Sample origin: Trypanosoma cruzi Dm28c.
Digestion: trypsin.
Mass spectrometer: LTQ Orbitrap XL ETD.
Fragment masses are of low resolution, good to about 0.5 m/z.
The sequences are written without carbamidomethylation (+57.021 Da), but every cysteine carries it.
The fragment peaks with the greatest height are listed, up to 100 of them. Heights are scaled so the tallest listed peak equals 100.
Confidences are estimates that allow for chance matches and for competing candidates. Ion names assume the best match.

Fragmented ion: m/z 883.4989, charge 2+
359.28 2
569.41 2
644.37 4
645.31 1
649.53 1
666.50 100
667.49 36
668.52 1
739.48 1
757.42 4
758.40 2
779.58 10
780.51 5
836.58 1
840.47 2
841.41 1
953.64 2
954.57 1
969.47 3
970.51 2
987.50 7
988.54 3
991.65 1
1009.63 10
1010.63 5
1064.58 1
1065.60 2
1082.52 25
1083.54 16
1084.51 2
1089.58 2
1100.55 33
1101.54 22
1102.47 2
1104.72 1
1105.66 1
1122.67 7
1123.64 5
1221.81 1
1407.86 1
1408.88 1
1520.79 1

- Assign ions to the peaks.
  359.28: y3 +IAR, 569.41: y5 +PI, 666.50: y6 +P, 779.58: y7 +L, 1009.63: y9 +ET, 1122.67: y10 +I, 644.37: b6, 757.42: b7 +I, 987.50: b9 +ET, 1100.55: b10 +L, 969.47: b9-H2O, 1082.52: b10-H2O, 645.31: b6 iso1, 667.49: y6 iso1, 758.40: b7 iso1, 988.54: b9 iso1, 1010.63: y9 iso1, 1101.54: b10 iso1, 1123.64: y10 iso1

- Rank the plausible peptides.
  GMQLDVIETLPPIIAR
Match probability: 98%

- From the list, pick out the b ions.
  b6, b7, b9 and b10.

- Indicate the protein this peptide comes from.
  RNA helicase (TCDM_07268, V5BEY7), residues 568 to 583.

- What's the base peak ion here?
  Ion: y6. m/z: 666.50. Corresponds to the last 6 residues (PPIIAR), charge 1+.

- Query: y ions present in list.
  y3, y5, y6, y7, y9 and y10.